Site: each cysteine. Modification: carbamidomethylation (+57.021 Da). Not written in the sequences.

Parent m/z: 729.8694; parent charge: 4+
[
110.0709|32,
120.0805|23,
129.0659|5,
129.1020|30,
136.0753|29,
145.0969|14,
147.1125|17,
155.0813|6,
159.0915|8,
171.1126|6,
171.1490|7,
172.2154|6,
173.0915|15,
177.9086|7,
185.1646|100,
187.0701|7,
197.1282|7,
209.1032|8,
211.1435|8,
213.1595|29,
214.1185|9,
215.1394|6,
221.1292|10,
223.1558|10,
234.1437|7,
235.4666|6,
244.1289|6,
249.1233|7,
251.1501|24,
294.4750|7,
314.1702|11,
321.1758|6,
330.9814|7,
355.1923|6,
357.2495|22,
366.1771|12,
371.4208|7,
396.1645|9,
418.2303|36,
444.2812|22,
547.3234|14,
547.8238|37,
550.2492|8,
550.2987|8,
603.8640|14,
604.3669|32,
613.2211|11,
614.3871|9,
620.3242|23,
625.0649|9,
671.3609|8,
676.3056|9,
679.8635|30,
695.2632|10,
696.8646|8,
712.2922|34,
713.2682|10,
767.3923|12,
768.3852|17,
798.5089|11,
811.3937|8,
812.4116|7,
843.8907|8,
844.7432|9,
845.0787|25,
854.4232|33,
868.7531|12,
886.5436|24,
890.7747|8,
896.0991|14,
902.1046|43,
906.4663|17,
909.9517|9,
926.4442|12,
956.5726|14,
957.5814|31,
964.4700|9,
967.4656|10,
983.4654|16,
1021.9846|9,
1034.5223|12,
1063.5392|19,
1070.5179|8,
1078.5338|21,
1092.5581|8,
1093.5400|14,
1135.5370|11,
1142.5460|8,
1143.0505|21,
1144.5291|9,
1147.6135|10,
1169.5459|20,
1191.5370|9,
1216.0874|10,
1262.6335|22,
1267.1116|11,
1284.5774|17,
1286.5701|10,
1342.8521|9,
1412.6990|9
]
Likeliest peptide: VITATFELDKLSDKADWESFTTPSSK
How sure: 99%
Modified residues: none | Chemical formula: C131H202N30O45 | Calculated monoisotopic mass: 2915.4440 Da | Error: +1.5 ppm | Cleavages seen: 14 of 25 | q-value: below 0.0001 | Observed mass: 2915.448 Da
Fragment annotation: y1 = 147.11; y2 = 234.14; y3 = 321.18; y4 = 418.23; y6 = 620.32; y7 = 767.39; y8 = 854.42; y9 = 983.47; y10 = 1169.55; y11 = 1284.58; y20^2 = 1142.55; y21^2 = 1216.09; y22^3 = 844.74; y24^3 = 902.10; b2 = 213.16; y1-H2O = 129.10; a2 = 185.16; immonium F = 120.08; immonium W = 159.09; y22^3 iso1 = 845.08; y20^2 iso1 = 1143.05

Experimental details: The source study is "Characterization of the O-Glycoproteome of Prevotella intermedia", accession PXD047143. In terms of species, the sample is from Prevotella intermedia ATCC 25611 = DSM 20706. Cells lysed and fractionated; SDS-PAGE into 12 gel segments, in-gel trypsin digestion; Dionex UHPLC with Orbitrap Fusion Lumos, FAIMS, HCD/CID/ETD/EThcD. The sample: strain: ATCC 25611. The protease here was trypsin. For these measurements the instrument was Orbitrap Fusion Lumos.